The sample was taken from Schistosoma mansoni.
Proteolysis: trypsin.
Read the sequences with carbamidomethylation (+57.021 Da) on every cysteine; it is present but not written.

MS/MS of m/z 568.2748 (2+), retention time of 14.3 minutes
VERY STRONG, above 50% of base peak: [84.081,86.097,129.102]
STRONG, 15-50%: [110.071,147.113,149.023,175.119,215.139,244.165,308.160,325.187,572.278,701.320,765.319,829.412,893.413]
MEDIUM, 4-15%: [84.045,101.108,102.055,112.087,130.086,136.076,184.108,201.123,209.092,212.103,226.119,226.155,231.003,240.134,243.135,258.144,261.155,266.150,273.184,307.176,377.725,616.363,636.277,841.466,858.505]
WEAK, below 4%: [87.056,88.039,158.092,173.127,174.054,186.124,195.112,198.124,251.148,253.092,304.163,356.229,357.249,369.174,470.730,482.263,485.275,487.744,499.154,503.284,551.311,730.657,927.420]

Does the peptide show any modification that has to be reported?
Yes. To be listed: oxidation on M7.

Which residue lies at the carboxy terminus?
R = arginine.

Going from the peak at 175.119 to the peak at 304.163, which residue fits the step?
For a gap of 129.044, the match is glutamate (E), with residue mass 129.043.

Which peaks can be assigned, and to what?
y1 +R (175.119); y2 +E (304.163); y5 +NAM[Oxidation] (636.277); y6 +E (765.319); y7 +K (893.413); b2 +LE (243.135); y1-NH3 (158.092); y5-CH4SO (572.278); y6-CH4SO (701.320); y7-CH4SO (829.412); b4-H2O (482.263); a2 (215.139); imm. E-H2O (84.045); imm. K-NH3 (84.081); imm. L/I (86.097); imm. N (87.056); imm. K (101.108); imm. E (102.055); imm. R-NH3 (112.087)

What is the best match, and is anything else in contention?
1) LEKENAM[Oxidation]ER - 99%

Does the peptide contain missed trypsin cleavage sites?
Cleavage did not occur after K3; the total is 1.

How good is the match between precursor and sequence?
We calculate m/z 568.2742, so the error is +1.0 ppm.

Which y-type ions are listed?
y1, y2, y5, y6 and y7.

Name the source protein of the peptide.
Tropomyosin-1 (P42637), residues 13 to 21; number of other genes with the same peptide: 1.